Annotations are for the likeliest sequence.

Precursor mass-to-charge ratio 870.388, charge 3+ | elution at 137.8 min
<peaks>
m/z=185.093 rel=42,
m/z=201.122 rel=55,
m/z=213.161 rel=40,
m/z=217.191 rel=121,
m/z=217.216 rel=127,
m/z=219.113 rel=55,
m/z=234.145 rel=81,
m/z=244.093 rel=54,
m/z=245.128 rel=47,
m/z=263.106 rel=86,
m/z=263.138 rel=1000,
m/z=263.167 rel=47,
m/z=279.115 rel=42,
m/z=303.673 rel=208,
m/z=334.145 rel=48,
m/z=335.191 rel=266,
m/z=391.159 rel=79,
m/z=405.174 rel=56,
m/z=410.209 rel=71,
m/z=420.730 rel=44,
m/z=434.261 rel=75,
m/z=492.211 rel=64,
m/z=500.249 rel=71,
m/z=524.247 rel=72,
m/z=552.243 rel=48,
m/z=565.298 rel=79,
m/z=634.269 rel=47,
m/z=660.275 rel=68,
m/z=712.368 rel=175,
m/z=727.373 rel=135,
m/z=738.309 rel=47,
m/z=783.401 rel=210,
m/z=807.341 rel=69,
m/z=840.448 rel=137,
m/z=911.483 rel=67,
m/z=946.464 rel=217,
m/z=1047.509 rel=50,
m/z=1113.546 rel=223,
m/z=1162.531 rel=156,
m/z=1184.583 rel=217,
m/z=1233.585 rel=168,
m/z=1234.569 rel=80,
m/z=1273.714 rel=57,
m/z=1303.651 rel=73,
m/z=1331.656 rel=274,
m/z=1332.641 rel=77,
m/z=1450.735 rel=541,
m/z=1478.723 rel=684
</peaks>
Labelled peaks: 335.191 y3, 946.464 y8, 783.401 y7, 712.368 y6, 1233.585 y11, 1162.531 y10, 263.106 b2, 234.145 y2, 565.298 y5, 391.159 b3, 434.261 y4, 807.341 b6-H2O, 660.275 b5-H2O, 492.211 b4, 405.174 int(PSYG), 1047.509 y9, 552.243 int(PSYGF)
Top candidate: FDQTWFPSYGFADTYAFMVTSK (confidence 0.90)
Modified residues: none
Elemental formula: C125H165N25O35S
Explained intensity: 29%
From protein: Osmoprotectant ABC transporter substrate-binding protein (IGS65_007395, A0AAX1K1X3)
Residues: 127-148
Neutral mass: 2608.142 Da
Residues the ladder does not order: F1-D2, W5-F11, S21-K22

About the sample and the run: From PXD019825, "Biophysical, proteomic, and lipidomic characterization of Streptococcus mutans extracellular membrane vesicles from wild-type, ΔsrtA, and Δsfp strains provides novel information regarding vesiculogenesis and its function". In terms of species, the sample is from Streptococcus mutans serotype C. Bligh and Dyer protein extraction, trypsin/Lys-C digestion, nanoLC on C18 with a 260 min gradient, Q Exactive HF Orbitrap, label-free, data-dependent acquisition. The sample: material: cytoplasmic membrane; medium: Terleckyj defined medium; genotype: wild type. Digestion of the proteins employed trypsin. Acquisition instrument: Q Exactive HF.